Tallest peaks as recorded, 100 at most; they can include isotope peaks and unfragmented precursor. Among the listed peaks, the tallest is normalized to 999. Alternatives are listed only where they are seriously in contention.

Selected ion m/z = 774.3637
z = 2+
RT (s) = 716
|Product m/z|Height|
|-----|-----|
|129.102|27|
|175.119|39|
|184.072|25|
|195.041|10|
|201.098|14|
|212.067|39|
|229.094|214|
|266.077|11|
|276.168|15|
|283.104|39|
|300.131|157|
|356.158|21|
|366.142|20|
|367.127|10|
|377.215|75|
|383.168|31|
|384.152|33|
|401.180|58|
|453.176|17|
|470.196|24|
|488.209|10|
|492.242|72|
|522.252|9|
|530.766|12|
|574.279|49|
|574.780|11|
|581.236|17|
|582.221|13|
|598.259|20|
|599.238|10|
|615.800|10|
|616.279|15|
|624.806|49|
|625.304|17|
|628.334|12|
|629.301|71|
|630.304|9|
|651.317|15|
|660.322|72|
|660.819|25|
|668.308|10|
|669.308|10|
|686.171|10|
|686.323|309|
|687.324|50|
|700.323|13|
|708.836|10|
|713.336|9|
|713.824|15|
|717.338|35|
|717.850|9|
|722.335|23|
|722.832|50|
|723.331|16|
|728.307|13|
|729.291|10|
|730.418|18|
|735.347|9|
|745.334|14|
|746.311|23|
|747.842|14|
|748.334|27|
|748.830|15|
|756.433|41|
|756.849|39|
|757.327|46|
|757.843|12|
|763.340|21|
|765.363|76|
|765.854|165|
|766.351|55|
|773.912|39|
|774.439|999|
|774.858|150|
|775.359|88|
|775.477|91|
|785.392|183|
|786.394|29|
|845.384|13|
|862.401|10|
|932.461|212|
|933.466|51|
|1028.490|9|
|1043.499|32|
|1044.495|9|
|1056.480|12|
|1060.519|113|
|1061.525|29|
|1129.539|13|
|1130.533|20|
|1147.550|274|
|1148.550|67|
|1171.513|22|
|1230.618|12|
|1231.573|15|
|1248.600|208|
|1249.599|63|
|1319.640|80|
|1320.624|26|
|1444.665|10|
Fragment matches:
* 175.119 = y1
* 276.168 = y2
* 377.215 = y3
* 492.242 = y4
* 629.301 = y5
* 686.323 = y6
* 785.392 = y7
* 932.461 = y8
* 1060.519 = y9
* 530.766 = y9++
* 1147.550 = y10
* 574.279 = y10++
* 1248.600 = y11
* 624.806 = y11++
* 1319.640 = y12
* 660.322 = y12++
* 717.338 = y13++
* 229.094 = b2
* 300.131 = b3
* 401.180 = b4
* 488.209 = b5
* 763.340 = b7
* 862.401 = b8
* 1056.480 = b10
* 1171.513 = b11
* 668.308 = y6-H2O
* 1043.499 = y9-NH3
* 522.252 = y9-NH3++
* 1129.539 = y10-H2O
* 1130.533 = y10-NH3
* 1231.573 = y11-NH3
* 615.800 = y11-H2O++
* 651.317 = y12-H2O++
* 708.836 = y13-NH3++
* 212.067 = b2-NH3
* 283.104 = b3-NH3
* 383.168 = b4-H2O
* 384.152 = b4-NH3
* 470.196 = b5-H2O
* 598.259 = b6-H2O
* 599.238 = b6-NH3
* 745.334 = b7-H2O
* 746.311 = b7-NH3
* 845.384 = b8-NH3
* 201.098 = a2
* 735.347 = a7
* 1028.490 = a10
* 765.363 = precursor-H2O++
* 765.854 = precursor-NH3++
* 574.780 = y10++ isotope
* 625.304 = y11++ isotope
* 630.304 = y5 isotope
* 660.819 = y12++ isotope
* 687.324 = y6 isotope
* 766.351 = precursor-NH3++ isotope
* 786.394 = y7 isotope
* 933.466 = y8 isotope
* 1044.495 = y9-NH3 isotope
* 1061.525 = y9 isotope
* 1148.550 = y10 isotope
* 1249.599 = y11 isotope
Potential peptides:
1. NNATSQFVGHDTTR	0.99
Modified residues: none
Elemental formula: C63H98N22O24
Theoretical neutral mass: 1546.7124 Da
Precursor error: +0.3 ppm
Intensity explained: 63%
Bond coverage: 13 of 13
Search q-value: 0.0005
Residues whose order the peaks leave open: none

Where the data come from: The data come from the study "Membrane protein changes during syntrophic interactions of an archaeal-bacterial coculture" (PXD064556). The study covers Nitratidesulfovibrio vulgaris str. Hildenborough and Methanococcus maripaludis S2. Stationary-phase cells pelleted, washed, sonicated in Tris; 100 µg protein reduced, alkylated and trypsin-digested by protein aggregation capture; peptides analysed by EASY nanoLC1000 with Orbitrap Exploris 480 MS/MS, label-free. The sample: treatment: monoculture; material: whole cells; medium: CCMA medium, anaerobic, 37 °C; time: stationary phase. The protease here was trypsin. Acquisition details: instrument Orbitrap Exploris 480, fragmentation HCD.